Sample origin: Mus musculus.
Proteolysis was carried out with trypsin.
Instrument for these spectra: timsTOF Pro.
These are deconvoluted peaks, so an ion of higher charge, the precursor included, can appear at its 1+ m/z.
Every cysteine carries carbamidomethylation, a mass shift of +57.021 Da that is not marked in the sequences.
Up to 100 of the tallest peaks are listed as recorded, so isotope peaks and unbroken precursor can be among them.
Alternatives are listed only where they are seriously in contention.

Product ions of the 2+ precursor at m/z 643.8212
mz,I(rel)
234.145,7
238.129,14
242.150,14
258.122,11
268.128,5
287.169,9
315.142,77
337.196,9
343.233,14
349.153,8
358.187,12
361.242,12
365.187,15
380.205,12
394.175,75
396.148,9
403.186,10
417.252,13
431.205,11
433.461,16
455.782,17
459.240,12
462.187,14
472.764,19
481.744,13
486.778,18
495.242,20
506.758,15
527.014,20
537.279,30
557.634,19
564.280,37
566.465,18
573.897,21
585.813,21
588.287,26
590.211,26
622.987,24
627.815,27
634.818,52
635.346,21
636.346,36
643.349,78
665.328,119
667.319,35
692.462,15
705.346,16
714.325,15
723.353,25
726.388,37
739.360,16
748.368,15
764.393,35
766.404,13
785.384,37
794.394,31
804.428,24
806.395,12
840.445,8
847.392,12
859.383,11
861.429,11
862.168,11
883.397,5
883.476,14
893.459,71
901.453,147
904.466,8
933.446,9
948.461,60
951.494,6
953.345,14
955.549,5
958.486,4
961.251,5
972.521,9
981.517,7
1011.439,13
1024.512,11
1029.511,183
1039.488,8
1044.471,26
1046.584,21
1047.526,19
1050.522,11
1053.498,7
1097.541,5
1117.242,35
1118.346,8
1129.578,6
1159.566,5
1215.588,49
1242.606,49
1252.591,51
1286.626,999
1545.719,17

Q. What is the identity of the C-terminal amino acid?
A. Lysine (K)

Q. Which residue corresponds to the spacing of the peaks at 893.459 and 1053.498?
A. The gap comes to 160.039. The residue that fits is cysteine (C) with carbamidomethylation, residue mass 160.031.

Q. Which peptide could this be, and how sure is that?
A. AWGAHVTAVCSK
P(correct): 0.99
Other candidates: none

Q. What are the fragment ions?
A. 234.145: y2; 258.122: b2; 315.142: b3; 394.175: y3; 564.280: y5; 634.818: precursor-H2O²⁺; 665.328: y6; 705.346: b7-H2O; 723.353: b7; 764.393: y7; 794.394: b8; 893.459: b9; 901.453: y8; 1029.511: y10; 1053.498: b10; 1215.588: y11; 1286.626: precursor

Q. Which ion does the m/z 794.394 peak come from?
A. At m/z 794.394 the ion is b8, which denotes the first 8 residues (AWGAHVTA), charge 1+.

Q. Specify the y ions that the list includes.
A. y2, y3, y5, y6, y7, y8, y10 and y11.